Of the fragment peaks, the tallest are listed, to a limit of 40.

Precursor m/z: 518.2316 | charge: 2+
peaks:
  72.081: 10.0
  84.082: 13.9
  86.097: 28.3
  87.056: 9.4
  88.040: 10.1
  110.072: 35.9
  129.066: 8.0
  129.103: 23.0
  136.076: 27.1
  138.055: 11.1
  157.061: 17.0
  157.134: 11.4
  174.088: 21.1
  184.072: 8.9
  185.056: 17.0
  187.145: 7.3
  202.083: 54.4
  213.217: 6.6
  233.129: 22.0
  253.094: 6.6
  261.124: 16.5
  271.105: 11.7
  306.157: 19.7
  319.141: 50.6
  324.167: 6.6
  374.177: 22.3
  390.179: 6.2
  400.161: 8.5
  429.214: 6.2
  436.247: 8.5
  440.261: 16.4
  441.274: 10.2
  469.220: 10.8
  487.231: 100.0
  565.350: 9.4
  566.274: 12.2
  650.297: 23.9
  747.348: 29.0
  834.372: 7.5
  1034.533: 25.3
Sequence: NSSPYPAHY (confidence 99%)
Modified residues: none; Elemental formula: C47H62N12O15; Calculated mass: 1034.4458 Da; Explained intensity: 67%; Bonds covered: 6 of 8; Source protein: Protein phosphatase EYA1 (EYA1, Q99502); Protein positions: 231-239; Species: Homo sapiens; Order not fixed by the main ion series: N1-S2, H8-Y9
Explained peaks: 319.141 = y2, 390.179 = y3, 487.231 = y4, 650.297 = y5, 747.348 = y6, 374.177 = y6²⁺, 202.083 = b2, 469.220 = y4-H2O, 184.072 = b2-H2O, 185.056 = b2-NH3, 271.105 = b3-H2O, 87.056 = a1, 174.088 = a2, 233.129 = PY-CO internal, 261.124 = PY internal, 306.157 = PAH internal, 429.214 = PYPA internal, 566.274 = PYPAH internal, 110.072 = H immonium, 136.076 = Y immonium

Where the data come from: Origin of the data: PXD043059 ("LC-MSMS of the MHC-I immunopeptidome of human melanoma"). Biological source: Homo sapiens. Sample conditions: extract: MHC class I immunoprecipitated peptides. Protease digestion: not performed. The instrument was orbitrap.